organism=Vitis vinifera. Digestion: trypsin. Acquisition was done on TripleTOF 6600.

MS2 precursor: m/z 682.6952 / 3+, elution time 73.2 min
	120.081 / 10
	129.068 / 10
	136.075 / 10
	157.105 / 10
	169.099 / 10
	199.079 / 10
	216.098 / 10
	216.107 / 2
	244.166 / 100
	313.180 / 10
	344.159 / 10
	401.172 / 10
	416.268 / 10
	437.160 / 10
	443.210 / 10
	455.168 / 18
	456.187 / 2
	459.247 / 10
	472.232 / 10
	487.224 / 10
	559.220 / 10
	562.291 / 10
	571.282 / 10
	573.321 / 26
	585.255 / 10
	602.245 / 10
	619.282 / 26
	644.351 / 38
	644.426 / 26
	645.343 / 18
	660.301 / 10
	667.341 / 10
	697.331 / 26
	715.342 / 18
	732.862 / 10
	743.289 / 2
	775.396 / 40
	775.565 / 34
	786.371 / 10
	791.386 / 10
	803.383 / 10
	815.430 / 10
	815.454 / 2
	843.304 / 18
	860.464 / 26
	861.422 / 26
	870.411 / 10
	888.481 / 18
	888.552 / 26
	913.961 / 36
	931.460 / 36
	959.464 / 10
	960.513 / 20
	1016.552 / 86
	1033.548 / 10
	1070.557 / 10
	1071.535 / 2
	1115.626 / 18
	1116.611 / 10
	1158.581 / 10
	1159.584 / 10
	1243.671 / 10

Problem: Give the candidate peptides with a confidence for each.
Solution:
1. TNGAGAFLAGAVGALMADTLPK (confidence 99%)

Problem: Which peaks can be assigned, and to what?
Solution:
244.166	y2
573.321	y5
644.351	y6
775.396	y7
888.481	y8
1016.552	y10
1115.626	y11
1243.671	y13
216.098	b2
344.159	b4
401.172	b5
619.282	b7
803.383	b9
931.460	b11
1158.581	b14
602.245	b7-NH3
715.342	b8-NH3
786.371	b9-NH3
1070.557	b13-NH3
129.068	internal GA
120.081	immonium F
645.343	y6 isotope
1159.584	b14 isotope

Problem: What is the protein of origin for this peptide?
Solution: Cucumisin (VIT_13s0019g02490, F6HNS9), residues 406 to 427.

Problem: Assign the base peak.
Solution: Assignment for m/z 244.166: y2, i.e. the last 2 residues (PK), charge 1+.

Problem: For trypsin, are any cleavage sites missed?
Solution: Missed sites: 0.